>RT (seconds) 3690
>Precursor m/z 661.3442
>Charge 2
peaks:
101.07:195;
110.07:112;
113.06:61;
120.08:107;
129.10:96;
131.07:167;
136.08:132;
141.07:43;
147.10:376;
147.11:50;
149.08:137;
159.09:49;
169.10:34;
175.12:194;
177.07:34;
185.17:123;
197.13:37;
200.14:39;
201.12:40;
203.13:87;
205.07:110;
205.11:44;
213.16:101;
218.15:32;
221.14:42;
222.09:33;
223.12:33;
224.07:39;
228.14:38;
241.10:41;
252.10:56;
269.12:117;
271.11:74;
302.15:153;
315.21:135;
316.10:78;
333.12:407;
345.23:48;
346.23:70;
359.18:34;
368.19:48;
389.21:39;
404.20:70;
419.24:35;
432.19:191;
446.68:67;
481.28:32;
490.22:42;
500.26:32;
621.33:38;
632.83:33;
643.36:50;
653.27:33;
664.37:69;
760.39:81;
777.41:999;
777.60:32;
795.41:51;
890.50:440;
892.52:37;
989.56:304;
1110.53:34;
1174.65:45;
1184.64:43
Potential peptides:
1. M(ox)GQVLPFNMIR, 99%
Explained intensity: 58%; Cleavages seen: 7 of 10; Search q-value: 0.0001; Protein match: Meiotic sister-chromatid recombination protein 6, mitochondrial (MSC6, Q08818); Species: Saccharomyces cerevisiae; Stretches of unproven order: P6-N8, M9-I10
Peak annotations:
* 101.07 = immonium Q
* 120.08 = immonium F
* 141.07 = b2-CH4SO
* 175.12 = y1
* 177.07 = a2
* 185.17 = internal-VL-CO
* 200.14 = internal-QV-CO
* 205.07 = b2
* 213.16 = internal-VL
* 228.14 = internal-QV
* 269.12 = b3-CH4SO
* 316.10 = b3-NH3
* 333.12 = b3
* 359.18 = internal-NMI
* 368.19 = b4-CH4SO
* 389.21 = y6^2+
* 404.20 = a4
* 419.24 = y3
* 432.19 = b4
* 481.28 = b5-CH4SO
* 777.41 = y6
* 890.50 = y7
* 989.56 = y8
* 1174.65 = y10

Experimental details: The sample originates from Saccharomyces cerevisiae. Experimental condition: material: mitochondria; genotype: fmp40 deletion; method: Orbitrap Exploris 480, DDA positive mode. Enzyme used for proteolysis: trypsin. Tandem mass spectra were obtained by HCD.